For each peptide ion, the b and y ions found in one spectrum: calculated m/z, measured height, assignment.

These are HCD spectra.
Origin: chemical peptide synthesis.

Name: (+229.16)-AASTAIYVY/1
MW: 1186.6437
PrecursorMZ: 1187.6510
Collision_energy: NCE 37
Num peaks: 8
301.207 22 b1
372.244 21 b2
459.276 26 b3
560.324 61 b4
631.361 100 b5
744.445 45 b6
907.509 17 b7
1006.577 2 b8

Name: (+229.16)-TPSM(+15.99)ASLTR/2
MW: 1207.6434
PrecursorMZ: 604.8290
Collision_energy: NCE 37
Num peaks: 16
175.119 48 y1
276.167 5 y2
331.218 100 b1
389.251 5 y3
439.724 4 y8++
476.283 5 y4
515.303 7 b3
547.320 11 y5
662.338 5 b4
694.355 1 y6
733.375 5 b5
781.387 2 y7
820.407 9 b6
878.440 24 y8
933.491 4 b7
1034.539 4 b8

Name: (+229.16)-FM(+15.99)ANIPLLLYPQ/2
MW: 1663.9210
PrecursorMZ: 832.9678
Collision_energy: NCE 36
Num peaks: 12
147.076 21 y1
244.129 100 y2
377.239 3 b1
407.193 7 y3
524.274 4 b2
595.311 3 b3
709.354 31 b4
822.438 63 b5
919.491 1 b6
1032.575 22 b7
1145.659 11 b8
1258.743 4 b9

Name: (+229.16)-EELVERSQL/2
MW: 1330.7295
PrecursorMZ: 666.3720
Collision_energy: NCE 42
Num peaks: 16
132.102 5 y1
260.160 4 y2
347.193 3 y3
359.213 41 b1
488.255 74 b2
493.279 25 b6++
503.294 25 y4
536.795 9 b7++
600.825 10 b8++
601.339 100 b3
632.336 7 y5
700.408 62 b4
731.405 19 y6
829.450 29 b5
844.489 17 y7
973.531 17 y8

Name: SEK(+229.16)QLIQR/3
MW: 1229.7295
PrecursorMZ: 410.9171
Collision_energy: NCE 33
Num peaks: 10
175.119 32 y1
217.082 31 b2
287.674 8 b3++
303.178 28 y2
416.262 100 y3
507.835 69 y6++
529.346 50 y4
574.340 33 b3
657.404 21 y5
702.398 14 b4

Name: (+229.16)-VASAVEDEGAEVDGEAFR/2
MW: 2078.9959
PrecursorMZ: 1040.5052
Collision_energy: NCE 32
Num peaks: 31
175.119 15 y1
322.187 3 y2
329.239 41 b1
393.224 16 y3
400.276 26 b2
487.308 20 b3
522.267 2 y4
558.345 25 b4
579.289 100 y5
657.413 23 b5
694.315 5 y6
786.456 15 b6
793.384 10 y7
901.483 33 b7
922.427 3 y8
993.464 2 y9
1030.525 12 b8
1050.485 14 y10
1087.547 4 b9
1158.584 5 b10
1179.528 23 y11
1287.627 7 b11
1294.555 7 y12
1386.695 2 b12
1423.597 6 y13
1501.722 12 b13
1522.666 4 y14
1593.703 2 y15
1680.735 3 y16
1687.786 1 b15
1751.772 4 y17